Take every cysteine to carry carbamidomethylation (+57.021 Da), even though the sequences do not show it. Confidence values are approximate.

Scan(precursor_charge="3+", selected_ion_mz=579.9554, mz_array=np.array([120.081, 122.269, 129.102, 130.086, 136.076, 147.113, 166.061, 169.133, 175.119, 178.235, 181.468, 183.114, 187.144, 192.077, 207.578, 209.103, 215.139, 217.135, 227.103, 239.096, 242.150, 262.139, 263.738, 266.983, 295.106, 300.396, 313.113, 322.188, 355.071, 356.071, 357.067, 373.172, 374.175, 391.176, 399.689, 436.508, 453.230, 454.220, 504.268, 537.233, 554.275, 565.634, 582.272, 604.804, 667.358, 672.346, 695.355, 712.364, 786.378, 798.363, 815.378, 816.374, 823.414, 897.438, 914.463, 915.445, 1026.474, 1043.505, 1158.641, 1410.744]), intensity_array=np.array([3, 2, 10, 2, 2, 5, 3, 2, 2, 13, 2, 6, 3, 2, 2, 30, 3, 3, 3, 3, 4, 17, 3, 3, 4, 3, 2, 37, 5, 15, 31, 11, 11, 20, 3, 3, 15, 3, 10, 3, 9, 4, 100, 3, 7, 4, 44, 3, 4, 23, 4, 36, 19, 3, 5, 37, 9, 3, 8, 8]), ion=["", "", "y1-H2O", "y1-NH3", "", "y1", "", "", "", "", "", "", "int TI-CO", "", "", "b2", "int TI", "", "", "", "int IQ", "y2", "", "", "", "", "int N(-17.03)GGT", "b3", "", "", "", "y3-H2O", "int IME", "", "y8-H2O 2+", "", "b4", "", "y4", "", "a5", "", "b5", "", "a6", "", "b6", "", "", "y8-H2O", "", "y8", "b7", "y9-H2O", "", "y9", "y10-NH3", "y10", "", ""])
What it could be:
1) AHIMEIQVN(-17.03)GGTIEDK (prob. 70%)

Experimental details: Species in the dataset: Spodoptera frugiperda and Trichoplusia ni. Sample conditions: strain: High Five; material: cells; extract: tryptic peptides, high pH reversed-phase prefractionated; method: MaxQuant Andromeda peak list, HCD FTMS. Protein cleavage by trypsin. Peaks come from MaxQuant's processed lists, in which most multiply charged fragments are given as 1+.